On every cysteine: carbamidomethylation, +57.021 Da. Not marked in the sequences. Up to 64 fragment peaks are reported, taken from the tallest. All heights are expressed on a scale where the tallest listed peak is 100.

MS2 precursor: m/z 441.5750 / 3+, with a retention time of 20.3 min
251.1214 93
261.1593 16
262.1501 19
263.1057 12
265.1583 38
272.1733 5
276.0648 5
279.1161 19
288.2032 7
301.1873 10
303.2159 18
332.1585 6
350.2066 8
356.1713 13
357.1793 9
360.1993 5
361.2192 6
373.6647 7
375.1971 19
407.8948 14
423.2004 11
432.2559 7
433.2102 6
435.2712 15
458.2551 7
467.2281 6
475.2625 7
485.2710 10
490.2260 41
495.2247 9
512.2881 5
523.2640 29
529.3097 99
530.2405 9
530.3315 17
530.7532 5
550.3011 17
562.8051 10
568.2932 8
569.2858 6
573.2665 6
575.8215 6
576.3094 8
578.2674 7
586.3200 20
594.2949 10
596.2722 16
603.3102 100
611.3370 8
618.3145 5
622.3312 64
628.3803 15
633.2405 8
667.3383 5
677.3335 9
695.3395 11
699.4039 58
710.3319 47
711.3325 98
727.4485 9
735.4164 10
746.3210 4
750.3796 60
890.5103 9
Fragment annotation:
  303.2159 y_2
  432.2559 y_3
  529.3097 y_4
  265.1583 y_4(2+)
  628.3803 y_5
  727.4485 y_6
  890.5103 y_7
  562.8051 y_9(2+)
  611.3370 y_10(2+)
  407.8948 y_10(3+)
  433.2102 b_4
  596.2722 b_5
  695.3395 b_6
  512.2881 y_4-NH3
  578.2674 b_5-H2O
  677.3335 b_6-H2O
  332.1585 int PSF
  495.2247 int PSFY
  594.2949 int PSFYV
Best candidate: TPSFYVVPEKR (0.99)
Modifications: none | Chemical formula: C62H95N15O17 | Calculated mass: 1321.7030 Da | Intensity explained: 25% | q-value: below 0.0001 | Protein match: DNA primase (dnaG, P50070) | Residues: 47-57 | Organism: Myxococcus xanthus | Neutral mass: 1321.703 Da

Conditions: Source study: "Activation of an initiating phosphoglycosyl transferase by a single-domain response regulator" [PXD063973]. Material from Myxococcus xanthus DK 1622 was analysed. Sample details: strain: DK1622 background; material: cells. Enzyme: trypsin. Fragmentation by HCD; spectra measured on Orbitrap Exploris 480.